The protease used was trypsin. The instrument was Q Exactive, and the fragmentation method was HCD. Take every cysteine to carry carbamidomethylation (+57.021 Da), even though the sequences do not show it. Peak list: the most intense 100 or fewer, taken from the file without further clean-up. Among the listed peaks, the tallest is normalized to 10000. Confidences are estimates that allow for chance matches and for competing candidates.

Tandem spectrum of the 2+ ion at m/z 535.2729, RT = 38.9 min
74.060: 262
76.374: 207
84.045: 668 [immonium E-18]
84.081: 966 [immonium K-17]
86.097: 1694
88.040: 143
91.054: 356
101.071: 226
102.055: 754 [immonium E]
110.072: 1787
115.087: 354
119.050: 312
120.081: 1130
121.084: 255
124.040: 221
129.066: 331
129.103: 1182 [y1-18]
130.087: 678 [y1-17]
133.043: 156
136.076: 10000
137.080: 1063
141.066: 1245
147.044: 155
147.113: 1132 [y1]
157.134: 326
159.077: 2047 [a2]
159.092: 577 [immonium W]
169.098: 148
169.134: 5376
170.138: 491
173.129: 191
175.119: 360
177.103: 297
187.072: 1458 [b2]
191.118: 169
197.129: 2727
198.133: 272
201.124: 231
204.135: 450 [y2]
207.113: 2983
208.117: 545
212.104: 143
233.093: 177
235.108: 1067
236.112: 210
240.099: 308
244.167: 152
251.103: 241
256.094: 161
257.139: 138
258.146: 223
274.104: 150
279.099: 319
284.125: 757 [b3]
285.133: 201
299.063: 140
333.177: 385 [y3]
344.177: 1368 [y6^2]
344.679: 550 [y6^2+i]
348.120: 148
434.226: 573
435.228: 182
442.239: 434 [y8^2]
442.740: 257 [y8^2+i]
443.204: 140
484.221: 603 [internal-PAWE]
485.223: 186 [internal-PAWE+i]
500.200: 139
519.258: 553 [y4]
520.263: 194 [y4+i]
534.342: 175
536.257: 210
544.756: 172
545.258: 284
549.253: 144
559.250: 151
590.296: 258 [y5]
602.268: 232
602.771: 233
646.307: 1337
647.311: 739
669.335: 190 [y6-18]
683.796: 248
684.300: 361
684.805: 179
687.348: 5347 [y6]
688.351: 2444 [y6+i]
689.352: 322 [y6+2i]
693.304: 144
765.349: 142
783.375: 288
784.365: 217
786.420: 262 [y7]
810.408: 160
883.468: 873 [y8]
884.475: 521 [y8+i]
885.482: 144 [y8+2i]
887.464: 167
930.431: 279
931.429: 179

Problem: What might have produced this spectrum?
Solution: GEPVPAWEGK [firm, 99%]
Likely interfering peptide: YAYDSAFHPDTGEK/3 at m/z 534.23, with b2 (235.11), y4 (434.23), y5 (549.25), y6 (646.31), y8 (930.43)